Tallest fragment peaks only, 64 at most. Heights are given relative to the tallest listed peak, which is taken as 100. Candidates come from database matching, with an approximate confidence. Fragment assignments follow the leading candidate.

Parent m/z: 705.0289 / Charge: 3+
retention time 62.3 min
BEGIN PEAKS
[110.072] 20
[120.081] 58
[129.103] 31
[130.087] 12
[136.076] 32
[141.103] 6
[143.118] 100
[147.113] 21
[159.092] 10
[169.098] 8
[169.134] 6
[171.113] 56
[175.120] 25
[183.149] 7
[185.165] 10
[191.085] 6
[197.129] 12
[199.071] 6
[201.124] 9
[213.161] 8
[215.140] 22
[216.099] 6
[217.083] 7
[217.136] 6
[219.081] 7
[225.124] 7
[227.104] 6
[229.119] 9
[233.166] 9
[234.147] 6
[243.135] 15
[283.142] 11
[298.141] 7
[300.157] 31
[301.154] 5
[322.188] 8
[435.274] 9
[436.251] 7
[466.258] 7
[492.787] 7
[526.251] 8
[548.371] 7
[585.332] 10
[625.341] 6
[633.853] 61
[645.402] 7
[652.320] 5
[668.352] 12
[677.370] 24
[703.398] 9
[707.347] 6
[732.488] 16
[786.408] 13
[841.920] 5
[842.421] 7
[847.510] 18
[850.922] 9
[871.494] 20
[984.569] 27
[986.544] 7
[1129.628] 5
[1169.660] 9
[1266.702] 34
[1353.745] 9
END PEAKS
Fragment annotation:
175.120  y1 +R
322.188  y2 +F
435.274  y3 +L
732.488  y6 +ALL
847.510  y7 +D
984.569  y8 +H
492.787  y8(2+)
585.332  y10(2+) +GQ
1266.702  y11 +P
633.853  y11(2+)
1353.745  y12 +S
677.370  y12(2+)
786.408  y14(2+) +SM
850.922  y15(2+) +E
171.113  b2 +GI
300.157  b3 +E
625.341  y11-NH3(2+)
841.920  y15-H2O(2+)
842.421  y15-NH3(2+)
143.118  a2
191.085  int(SM-CO)
199.071  int(ES-H2O)
215.140  int(IE-CO)
217.083  int(ES)
219.081  int(SM)
225.124  int(IE-H2O)
243.135  int(IE)
283.142  int(PGQ)
110.072  imm. H
120.081  imm. F
Sequence: GIELESMSPGQHDALLLFR [secure]
Chemical formula: C93H149N25O29S
Theoretical neutral mass: 2112.0674 Da
Precursor error: -1.2 ppm
Matched intensity: 65%
Backbone bonds with an ion: 13 of 18
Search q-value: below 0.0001

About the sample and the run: Digestion enzyme: trypsin. Fragmentation: HCD.